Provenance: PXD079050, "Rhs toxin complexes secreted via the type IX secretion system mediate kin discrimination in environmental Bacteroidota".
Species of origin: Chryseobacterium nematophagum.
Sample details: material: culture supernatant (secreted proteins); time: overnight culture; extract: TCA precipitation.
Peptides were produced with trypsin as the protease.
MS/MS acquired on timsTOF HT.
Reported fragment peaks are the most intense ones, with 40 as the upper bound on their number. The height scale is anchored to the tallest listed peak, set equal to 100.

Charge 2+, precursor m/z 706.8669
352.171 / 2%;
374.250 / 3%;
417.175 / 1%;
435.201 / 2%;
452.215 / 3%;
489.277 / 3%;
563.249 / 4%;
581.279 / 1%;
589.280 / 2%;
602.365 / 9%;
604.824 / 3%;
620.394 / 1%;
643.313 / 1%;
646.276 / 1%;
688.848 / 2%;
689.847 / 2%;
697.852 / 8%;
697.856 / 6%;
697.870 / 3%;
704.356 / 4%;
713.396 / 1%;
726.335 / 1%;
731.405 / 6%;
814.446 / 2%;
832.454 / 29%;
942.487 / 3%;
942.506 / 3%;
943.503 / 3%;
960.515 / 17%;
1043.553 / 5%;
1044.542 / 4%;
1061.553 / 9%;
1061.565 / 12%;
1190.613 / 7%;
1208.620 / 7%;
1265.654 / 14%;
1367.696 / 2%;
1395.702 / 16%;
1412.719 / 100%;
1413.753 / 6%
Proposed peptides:
#1 FGFTQTELDRAK 99%
Modifications: none
Monoisotopic mass: 1411.7096 Da
Error: +6.8 ppm
Share of listed intensity explained: 77%
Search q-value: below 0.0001
Neutral mass: 1411.719 Da
Order not shown by the fragments: R10-K12
Peaks accounted for: {"b3": 352.171, "y3": 374.250, "b4-H2O": 435.201, "y4": 489.277, "b5": 581.279, "b10-H2O++": 589.280, "y5": 602.365, "y10++": 604.824, "prec-H2O++": 697.856, "y6-H2O": 713.396, "y6": 731.405, "y7-H2O": 814.446, "y7": 832.454, "y8-H2O": 942.506, "y8-NH3": 943.503, "y8": 960.515, "y9-H2O": 1043.553, "y9-NH3": 1044.542, "y9": 1061.553, "y10-H2O": 1190.613, "y10": 1208.620, "y11": 1265.654, "prec": 1412.719}